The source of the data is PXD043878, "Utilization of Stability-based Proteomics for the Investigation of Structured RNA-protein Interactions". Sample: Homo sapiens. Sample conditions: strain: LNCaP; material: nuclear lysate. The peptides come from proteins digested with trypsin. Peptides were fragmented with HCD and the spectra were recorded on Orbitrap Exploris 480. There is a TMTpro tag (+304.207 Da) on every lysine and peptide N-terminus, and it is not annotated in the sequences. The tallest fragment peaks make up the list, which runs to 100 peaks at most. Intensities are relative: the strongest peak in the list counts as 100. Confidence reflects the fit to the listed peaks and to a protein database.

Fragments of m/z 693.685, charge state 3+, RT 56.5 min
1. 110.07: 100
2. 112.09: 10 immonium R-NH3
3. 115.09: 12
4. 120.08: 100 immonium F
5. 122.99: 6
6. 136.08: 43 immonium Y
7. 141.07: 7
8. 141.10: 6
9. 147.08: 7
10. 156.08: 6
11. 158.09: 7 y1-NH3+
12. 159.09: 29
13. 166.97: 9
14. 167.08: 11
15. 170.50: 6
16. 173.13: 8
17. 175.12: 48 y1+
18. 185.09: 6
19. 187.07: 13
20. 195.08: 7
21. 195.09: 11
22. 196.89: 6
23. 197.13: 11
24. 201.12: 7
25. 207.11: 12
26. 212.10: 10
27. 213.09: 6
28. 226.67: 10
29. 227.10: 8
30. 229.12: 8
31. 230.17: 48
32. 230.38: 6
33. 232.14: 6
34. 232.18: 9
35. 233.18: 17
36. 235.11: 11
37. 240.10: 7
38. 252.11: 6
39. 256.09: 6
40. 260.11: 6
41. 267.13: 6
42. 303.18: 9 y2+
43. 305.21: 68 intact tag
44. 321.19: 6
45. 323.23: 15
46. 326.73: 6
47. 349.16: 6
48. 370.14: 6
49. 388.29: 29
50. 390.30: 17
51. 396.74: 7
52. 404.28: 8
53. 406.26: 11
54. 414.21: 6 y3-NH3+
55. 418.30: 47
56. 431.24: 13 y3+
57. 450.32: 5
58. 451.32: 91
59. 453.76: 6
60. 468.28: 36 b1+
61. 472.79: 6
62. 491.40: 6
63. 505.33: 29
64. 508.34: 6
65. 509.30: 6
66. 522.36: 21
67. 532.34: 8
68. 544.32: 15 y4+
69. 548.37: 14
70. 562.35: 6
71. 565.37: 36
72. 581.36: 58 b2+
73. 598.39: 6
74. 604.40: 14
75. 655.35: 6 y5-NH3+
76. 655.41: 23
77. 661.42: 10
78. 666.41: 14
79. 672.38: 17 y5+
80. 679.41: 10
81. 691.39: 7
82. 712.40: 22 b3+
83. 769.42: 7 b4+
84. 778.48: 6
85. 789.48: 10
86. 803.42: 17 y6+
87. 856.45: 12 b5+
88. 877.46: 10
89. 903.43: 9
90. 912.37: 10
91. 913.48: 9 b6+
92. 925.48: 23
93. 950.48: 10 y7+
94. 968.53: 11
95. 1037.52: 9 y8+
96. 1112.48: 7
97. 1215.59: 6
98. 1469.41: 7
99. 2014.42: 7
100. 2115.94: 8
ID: YIMGSGESFMQLQQR, confident, 99%
Molecular formula: C84[13C]7H144N22[15N]2O27S2
Monoisotopic mass: 2078.0250 Da
Intensity explained: 33%
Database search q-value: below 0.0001
Precursor neutral mass: 2078.033 Da